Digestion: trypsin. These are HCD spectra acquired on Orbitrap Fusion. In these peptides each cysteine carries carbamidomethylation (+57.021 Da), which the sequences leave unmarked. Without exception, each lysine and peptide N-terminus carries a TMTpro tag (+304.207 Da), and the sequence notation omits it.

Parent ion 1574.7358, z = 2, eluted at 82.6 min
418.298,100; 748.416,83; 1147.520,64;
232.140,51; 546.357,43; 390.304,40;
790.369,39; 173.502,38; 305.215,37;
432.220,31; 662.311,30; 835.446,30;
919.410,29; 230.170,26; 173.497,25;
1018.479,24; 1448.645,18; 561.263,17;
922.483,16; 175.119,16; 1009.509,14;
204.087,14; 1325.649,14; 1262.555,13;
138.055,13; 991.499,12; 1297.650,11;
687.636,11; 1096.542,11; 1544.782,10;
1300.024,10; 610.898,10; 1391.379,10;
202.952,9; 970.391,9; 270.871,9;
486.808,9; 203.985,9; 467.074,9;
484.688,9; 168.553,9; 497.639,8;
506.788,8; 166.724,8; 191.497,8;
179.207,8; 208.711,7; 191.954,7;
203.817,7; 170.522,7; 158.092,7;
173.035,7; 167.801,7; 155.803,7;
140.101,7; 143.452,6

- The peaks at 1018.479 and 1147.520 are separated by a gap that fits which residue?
  Peak-to-peak difference 129.041; matches glutamate (E), residue mass 129.043.

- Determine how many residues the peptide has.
  26 residues.

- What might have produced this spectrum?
  LQSDSSSSTQVFESVDEVEQTEAEGR
ID confidence: 99%

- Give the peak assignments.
  158.092 -> y1-NH3 | 175.119 -> y1 | 232.140 -> y2 | 305.215 -> cleaved tag | 390.304 -> a1 | 418.298 -> b1 | 432.220 -> y4 | 546.357 -> b2 | 561.263 -> y5 | 662.311 -> y6 | 748.416 -> b4 | 790.369 -> y7 | 835.446 -> b5 | 919.410 -> y8 | 922.483 -> b6 | 991.499 -> b7-H2O | 1009.509 -> b7 | 1018.479 -> y9 | 1096.542 -> b8 | 1147.520 -> y10 | 1262.555 -> y11 | 1297.650 -> a10 | 1325.649 -> b10 | 1448.645 -> y13

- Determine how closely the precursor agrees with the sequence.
  A theoretical m/z of 1574.7399 puts the error at -2.6 ppm.

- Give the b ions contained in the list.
  b1, b2, b4, b5, b6, b7, b8 and b10.